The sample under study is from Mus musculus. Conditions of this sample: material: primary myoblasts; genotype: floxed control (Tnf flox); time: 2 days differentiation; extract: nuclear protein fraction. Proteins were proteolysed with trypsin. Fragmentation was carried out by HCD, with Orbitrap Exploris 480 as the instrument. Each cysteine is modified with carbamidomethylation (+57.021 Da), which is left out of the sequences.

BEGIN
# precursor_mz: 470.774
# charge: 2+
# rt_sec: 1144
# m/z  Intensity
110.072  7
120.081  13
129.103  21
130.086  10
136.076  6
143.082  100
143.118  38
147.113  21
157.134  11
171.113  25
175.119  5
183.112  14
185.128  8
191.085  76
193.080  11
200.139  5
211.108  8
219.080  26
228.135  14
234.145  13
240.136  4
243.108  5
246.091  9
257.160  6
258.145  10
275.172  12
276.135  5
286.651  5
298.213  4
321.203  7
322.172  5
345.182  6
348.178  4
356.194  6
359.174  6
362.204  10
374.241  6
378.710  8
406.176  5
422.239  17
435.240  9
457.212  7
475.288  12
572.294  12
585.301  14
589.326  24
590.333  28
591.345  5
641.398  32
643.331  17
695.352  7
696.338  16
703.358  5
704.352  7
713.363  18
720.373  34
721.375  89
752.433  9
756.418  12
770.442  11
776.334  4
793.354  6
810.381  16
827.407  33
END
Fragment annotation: y1 = 147.113, y2 = 275.172, y3 = 374.241, y6 = 641.398, y6(2+) = 321.203, y7 = 770.442, b2 = 171.113, y1-H2O = 129.103, y1-NH3 = 130.086, y2-H2O = 257.160, y2-NH3 = 258.145, y7-H2O = 752.433, a2 = 143.118
Top hit: AVEPGLVQK
Confidence: fairly high, 90%
Alternative assignments: -
Formula: C42H73N11O13; Monoisotopic mass: 939.5389 Da; Precursor neutral mass: 939.533 Da; Residues the ladder does not order: A1-V2, P4-L6
Further peaks fit a co-eluting peptide: LNQYFQK, 2+, precursor 470.75. Ions: b2 = 228.135, b3 = 356.194, y3 = 422.239, y4 = 585.301, y5 = 713.363, y6 = 827.407